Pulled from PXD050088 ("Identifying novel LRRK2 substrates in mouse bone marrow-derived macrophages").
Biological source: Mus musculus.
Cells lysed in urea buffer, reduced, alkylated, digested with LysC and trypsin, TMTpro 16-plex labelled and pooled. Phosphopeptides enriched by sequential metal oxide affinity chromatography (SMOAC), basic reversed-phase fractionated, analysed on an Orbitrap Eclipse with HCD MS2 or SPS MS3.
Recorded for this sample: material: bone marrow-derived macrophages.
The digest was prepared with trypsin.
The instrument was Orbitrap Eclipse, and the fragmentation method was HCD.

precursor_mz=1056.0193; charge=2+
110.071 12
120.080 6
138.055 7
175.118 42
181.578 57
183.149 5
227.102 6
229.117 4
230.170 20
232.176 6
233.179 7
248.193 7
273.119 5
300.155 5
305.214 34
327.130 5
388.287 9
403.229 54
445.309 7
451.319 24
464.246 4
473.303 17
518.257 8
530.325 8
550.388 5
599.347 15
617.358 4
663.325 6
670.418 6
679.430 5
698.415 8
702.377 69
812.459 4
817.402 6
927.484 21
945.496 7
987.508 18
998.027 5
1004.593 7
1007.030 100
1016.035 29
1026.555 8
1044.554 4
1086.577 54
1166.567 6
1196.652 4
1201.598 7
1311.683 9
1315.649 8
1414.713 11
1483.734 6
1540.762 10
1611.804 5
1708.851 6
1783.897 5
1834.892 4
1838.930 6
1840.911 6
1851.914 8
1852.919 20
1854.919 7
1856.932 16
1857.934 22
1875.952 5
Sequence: [+304.2071]-PAGS[+79.9663]VNDVGLDALDLDR
ID confidence: 99%
Mods: a TMTpro tag on the N-terminus and phosphorylation on S4; Molecular formula: C80[13C]7H145N22[15N]2O34P; Precursor mass error: -1.3 ppm; Bonds covered: 12 of 16; Organism: Mus musculus; Observed mass: 2110.024 Da
Assignments: 1007.030 precursor-H3PO4^2; 702.377 y(6); 1086.577 y(10); 403.229 y(3); 175.118 y(1); 305.214 cleaved tag; 927.484 b(7)-H3PO4; 987.508 y(9); 473.303 b(2); 599.347 b(4)-H3PO4; 1414.713 y(13); 1540.762 y(15)-H3PO4; 1311.683 b(11)-H3PO4; 530.325 b(3); 518.257 y(4); 1315.649 y(12); 698.415 b(5)-H3PO4; 1026.555 b(8)-H3PO4; 1201.598 y(11); 445.309 a(2); 817.402 y(7); 1838.930 b(16)-H3PO4; 1483.734 y(14)-H3PO4; 1611.804 y(16)-H3PO4; 273.119 y(2)-NH3; 300.155 int. LDA; 812.459 b(6)-H3PO4; 1196.652 b(10)-H3PO4; 229.117 int. LD